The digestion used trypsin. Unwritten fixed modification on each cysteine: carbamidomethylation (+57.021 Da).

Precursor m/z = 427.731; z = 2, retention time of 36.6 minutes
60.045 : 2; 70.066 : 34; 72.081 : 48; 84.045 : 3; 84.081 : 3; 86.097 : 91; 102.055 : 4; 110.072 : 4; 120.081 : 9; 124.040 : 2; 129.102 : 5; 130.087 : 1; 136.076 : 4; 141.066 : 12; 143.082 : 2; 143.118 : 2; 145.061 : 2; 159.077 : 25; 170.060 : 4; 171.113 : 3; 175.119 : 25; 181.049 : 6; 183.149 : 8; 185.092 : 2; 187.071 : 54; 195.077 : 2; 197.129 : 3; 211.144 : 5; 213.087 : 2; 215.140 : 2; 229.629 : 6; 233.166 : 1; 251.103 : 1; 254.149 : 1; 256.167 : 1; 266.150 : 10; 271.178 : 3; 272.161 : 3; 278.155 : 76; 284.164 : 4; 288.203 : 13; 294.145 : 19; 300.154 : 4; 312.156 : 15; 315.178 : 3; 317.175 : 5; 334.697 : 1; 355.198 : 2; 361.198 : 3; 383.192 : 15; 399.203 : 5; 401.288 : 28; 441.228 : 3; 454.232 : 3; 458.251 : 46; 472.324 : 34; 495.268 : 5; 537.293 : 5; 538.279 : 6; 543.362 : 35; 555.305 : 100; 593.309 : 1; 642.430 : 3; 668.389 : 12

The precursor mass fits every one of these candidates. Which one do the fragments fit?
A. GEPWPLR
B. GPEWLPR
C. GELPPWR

C = GELPPWR. Match counts for b and y ions: 5 for A, 1 for B and 9 for C.

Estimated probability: 98%
What each peak is:
175.12 y1
361.20 y2
458.25 y3
555.31 y4
278.16 y4++
668.39 y5
334.70 y5++
187.07 b2
300.15 b3
441.23 y3-NH3
537.29 y4-H2O
538.28 y4-NH3
159.08 a2
272.16 a3
183.15 int(LP-CO)
211.14 int(LP)
70.07 imm(P)
84.05 imm(E-H2O)
86.10 imm(L/I)
102.06 imm(E)